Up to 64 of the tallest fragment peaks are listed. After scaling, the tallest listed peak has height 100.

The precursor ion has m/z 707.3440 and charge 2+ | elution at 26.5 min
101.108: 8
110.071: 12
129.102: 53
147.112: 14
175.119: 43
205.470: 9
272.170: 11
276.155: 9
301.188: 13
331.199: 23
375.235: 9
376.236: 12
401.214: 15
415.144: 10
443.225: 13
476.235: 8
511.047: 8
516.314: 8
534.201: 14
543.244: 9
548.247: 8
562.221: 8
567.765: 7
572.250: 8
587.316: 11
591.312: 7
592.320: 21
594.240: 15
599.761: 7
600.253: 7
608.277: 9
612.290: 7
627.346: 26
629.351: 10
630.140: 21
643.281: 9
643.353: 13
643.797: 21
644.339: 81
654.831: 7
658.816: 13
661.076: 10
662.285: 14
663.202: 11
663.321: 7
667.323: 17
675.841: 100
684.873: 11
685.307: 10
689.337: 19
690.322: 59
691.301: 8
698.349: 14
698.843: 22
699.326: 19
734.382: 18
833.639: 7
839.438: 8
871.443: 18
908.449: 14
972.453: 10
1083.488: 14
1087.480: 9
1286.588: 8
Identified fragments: 147.11: y1 | 331.20: y3 | 587.32: y6 | 734.38: y7 | 871.44: y8 | 658.82: y12²⁺ | 415.14: b4 | 543.24: b5 | 1083.49: b10 | 129.10: y1-H2O | 662.29: b6-H2O | 101.11: imm. K | 110.07: imm. H
Best match: PSDDKHFGQAPSK - 99%
Mods: none | Elemental formula: C61H92N18O21 | Monoisotopic mass: 1412.6684 Da | Mass error: +3.5 ppm | Bonds covered: 7 of 12 | Protein: Regulation of nuclear pre-mRNA domain-containing protein 2 (RPRD2, Q5VT52) | Residues: 1020-1032 | Protein's organism: Homo sapiens

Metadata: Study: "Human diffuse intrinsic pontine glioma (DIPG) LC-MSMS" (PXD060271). Sample: Homo sapiens. Proteolysis was carried out with trypsin. Tandem mass spectra were obtained on Q Exactive HF by means of HCD fragmentation.